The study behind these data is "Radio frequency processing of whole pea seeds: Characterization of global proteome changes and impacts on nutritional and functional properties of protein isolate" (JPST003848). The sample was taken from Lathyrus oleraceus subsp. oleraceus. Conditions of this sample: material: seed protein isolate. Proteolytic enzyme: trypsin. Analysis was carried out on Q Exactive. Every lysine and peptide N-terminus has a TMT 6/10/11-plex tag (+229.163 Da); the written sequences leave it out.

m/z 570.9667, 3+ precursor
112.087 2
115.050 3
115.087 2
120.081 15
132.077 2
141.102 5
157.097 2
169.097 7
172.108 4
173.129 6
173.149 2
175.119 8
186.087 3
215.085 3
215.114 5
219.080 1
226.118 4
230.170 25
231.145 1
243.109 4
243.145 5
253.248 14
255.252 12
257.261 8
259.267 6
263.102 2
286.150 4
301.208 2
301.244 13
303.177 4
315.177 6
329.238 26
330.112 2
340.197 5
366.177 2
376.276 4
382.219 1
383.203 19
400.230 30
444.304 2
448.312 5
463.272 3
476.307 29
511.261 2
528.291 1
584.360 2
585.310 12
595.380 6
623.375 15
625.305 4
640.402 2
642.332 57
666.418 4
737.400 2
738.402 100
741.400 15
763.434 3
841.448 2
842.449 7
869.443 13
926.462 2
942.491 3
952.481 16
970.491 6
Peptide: VFFDMTVGGQPAGR
Confidence: 99%
Alternatives: none close
Modifications: only the fixed ones; Mass error: +1.2 ppm; Bond coverage: 12 of 13; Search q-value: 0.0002; Measured neutral mass: 1709.878 Da; Residues whose order the peaks leave open: A12-G13
Peaks accounted for: 175.119 is y1 | 303.177 is y3 | 400.230 is y4 | 528.291 is y5 | 585.310 is y6 | 642.332 is y7 | 741.400 is y8 | 842.449 is y9 | 329.238 is b1 | 476.307 is b2 | 623.375 is b3 | 738.402 is b4 | 869.443 is b5 | 970.491 is b6 | 215.114 is y2-NH3 | 286.150 is y3-NH3 | 382.219 is y4-H2O | 383.203 is y4-NH3 | 511.261 is y5-NH3 | 625.305 is y7-NH3 | 952.481 is b6-H2O | 301.244 is a1 | 448.312 is a2 | 595.380 is a3 | 841.448 is a5 | 942.491 is a6 | 115.050 is int. GG | 141.102 is int. PA-CO | 157.097 is int. VG | 169.097 is int. PA | 186.087 is int. GQ | 226.118 is int. QP | 243.109 is int. GGQ | 263.102 is int. FD | 112.087 is immonium R-NH3 | 120.081 is immonium F | 230.170 is cleaved tag